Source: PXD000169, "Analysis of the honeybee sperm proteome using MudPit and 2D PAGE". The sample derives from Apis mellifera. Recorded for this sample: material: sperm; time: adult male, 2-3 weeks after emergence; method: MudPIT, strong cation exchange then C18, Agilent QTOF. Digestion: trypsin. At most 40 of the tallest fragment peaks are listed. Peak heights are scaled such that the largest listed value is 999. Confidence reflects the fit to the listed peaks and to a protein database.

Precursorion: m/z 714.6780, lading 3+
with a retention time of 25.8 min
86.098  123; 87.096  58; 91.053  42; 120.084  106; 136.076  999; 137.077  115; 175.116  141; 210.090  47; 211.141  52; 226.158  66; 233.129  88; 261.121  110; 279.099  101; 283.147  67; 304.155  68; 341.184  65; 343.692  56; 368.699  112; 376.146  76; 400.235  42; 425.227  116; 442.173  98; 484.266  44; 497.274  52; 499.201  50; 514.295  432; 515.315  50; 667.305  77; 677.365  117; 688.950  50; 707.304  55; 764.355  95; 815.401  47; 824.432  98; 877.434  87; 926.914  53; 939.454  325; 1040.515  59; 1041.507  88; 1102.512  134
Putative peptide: YPKDPYLYYDFYPLER
How sure: 99%
Mods: none
Precursor error: -1.1 ppm
Explained intensity: 73%
Bonds covered: 10 of 15
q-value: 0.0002
Observed mass: 2141.012 Da
Peptide ends: one end was not made by the enzyme
Matched peaks:
  136.076 imm(Y)
  514.295 y4+
  939.454 y7+
  175.116 y1+
  1102.512 y8+
  86.098 imm(L/I)
  677.365 y5+
  137.077 imm(Y) 13C
  261.121 b2+
  279.099 internal YD
  824.432 y6+
  764.355 b6+
  233.129 a2+
  877.434 b7+
  376.146 internal DPY
  304.155 y2+
  226.158 internal PK
  341.184 internal PKD
  1040.515 b8+
  497.274 y4-NH3+
  211.141 internal PL